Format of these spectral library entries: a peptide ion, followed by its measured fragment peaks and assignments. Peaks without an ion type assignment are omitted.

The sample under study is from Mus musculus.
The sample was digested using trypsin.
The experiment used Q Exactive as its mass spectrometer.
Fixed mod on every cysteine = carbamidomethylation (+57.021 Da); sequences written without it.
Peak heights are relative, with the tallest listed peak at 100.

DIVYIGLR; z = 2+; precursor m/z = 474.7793
136.08 11 immonium Y
158.09 3 y1-NH3
175.12 13 y1
201.12 100 a2
229.12 24 b2
235.14 5 VY-CO internal
263.14 10 VY internal
334.18 3 YIG internal
345.22 16 y3
441.28 6 y4-NH3
458.31 27 y4
621.37 71 y5
720.44 89 y6
Confidence: 0.99

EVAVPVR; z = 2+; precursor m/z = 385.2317
143.12 14 VA-CO internal
158.09 3 y1-NH3
169.13 8 VP-CO internal
171.11 2 VA internal
175.12 27 y1
197.13 7 VP internal
201.12 27 a2
211.11 3 b2-H2O
229.12 4 b2
257.16 4 y2-NH3
274.19 4 y2
282.15 9 b3-H2O
300.16 2 b3
353.23 3 y3-H2O
354.21 18 y3-NH3
371.24 100 y3
470.31 14 y4
541.35 57 y5
Confidence: 0.99

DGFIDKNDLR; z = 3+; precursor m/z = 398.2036
145.06 8 a2
158.09 2 y1-NH3
173.06 4 b2
175.12 19 y1
177.10 15 GF-CO internal
201.12 5 ID-CO internal
205.10 2 GF internal
229.12 2 ID internal
244.13 7 DK internal
271.18 6 y2-NH3
288.20 100 y2
314.67 6 y5-NH3^2
320.12 2 b3
323.19 10 y5^2
343.16 2 NDL internal
358.17 3 DKN internal
372.19 6 y6-NH3^2
380.70 16 y6^2
403.23 9 y3
428.73 2 y7-NH3^2
437.24 8 y7^2
473.20 8 DKND internal
500.25 3 y4-NH3
517.27 29 y4
539.29 4 y9^2
628.34 2 y5-NH3
645.37 27 y5
742.38 2 y6-H2O
743.37 5 y6-NH3
760.40 39 y6
790.37 2 b7
856.46 2 y7-NH3
873.48 5 y7
Confidence: 0.99